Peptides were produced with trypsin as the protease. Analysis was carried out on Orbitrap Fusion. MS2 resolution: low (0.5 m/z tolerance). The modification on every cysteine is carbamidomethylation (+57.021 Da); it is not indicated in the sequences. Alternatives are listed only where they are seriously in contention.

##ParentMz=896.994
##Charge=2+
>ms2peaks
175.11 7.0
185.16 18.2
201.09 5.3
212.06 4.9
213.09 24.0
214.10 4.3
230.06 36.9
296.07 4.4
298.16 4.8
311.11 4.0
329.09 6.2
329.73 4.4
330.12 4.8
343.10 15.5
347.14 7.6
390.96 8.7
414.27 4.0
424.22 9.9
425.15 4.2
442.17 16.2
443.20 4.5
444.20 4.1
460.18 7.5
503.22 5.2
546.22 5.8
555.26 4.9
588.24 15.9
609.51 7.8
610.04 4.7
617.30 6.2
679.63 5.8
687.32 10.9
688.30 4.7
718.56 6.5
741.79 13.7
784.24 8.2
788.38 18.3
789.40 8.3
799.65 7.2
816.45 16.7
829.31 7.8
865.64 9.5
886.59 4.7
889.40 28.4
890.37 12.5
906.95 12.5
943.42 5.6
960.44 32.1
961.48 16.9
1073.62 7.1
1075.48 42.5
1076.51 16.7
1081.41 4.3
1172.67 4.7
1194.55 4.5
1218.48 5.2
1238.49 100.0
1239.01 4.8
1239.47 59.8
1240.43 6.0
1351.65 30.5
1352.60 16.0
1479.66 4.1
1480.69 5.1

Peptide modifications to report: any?
No modifications to list.

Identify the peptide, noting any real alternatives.
1) IVTQIYDATTVQLTAR | 0.99

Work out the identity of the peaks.
y1 = 175.11, a2 = 185.16, b2 = 213.09, b3-H2O = 296.07, y3-H2O = 329.09, y3 = 347.14, a4 = 414.27, b4-H2O = 424.22, b4 = 442.17, y4 = 460.18, b5 = 555.26, y5 = 588.24, y6 = 687.32, y6 13C = 688.30, y7 = 788.38, y7 13C = 789.40, b7-NH3 = 816.45, y8 = 889.40, y8 13C = 890.37, y9-NH3 = 943.42, y9 = 960.44, y9 13C = 961.48, y10 = 1075.48, y10 13C = 1076.51, y11 = 1238.49, y12 = 1351.65, y12 13C = 1352.60, y13 = 1479.66

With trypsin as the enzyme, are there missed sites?
No, none.

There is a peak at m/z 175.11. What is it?
At m/z 175.11 the ion is y1, which denotes the last residue (R), charge 1+.

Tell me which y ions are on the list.
y1, y3, y4, y5, y6, y7, y8, y9, y10, y11, y12 and y13.